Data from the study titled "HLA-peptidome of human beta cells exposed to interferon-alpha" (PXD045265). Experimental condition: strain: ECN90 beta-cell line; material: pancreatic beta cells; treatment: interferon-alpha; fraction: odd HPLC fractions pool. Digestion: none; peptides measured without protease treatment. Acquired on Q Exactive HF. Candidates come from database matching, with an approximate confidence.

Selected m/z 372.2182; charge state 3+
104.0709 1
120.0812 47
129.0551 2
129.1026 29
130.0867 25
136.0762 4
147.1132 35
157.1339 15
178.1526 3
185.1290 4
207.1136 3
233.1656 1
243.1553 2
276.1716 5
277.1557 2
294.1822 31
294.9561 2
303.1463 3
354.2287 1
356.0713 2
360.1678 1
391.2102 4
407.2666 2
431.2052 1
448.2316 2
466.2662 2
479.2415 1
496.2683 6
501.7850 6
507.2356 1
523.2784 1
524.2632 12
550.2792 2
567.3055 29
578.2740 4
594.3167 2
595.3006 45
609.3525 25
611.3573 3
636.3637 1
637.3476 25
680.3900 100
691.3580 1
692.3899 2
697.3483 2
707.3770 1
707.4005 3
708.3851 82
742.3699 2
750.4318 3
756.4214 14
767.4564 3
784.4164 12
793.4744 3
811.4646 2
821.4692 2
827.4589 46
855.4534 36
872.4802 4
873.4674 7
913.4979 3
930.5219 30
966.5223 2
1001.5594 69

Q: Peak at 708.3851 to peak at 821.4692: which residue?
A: For a gap of 113.0841, the match is leucine or isoleucine (L/I), with residue mass 113.0841.

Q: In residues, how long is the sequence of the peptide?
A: The peptide has 9 residues.

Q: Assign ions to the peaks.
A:
147.11  y1
294.18  y2
407.27  y3
611.36  y5
767.46  y6
930.52  y7
1001.56  y8
185.13  b2
708.39  b6
821.47  b7
129.10  y1-H2O
130.09  y1-NH3
276.17  y2-H2O
277.16  y2-NH3
750.43  y6-NH3
913.50  y7-NH3
691.36  b6-NH3
157.13  a2
680.39  a6
793.47  a7
391.21  int. AYR
448.23  int. AYRG
524.26  int. YRGF
120.08  F immonium
136.08  Y immonium

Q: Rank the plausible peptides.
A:
  LAYRGFIFK (confidence 99%)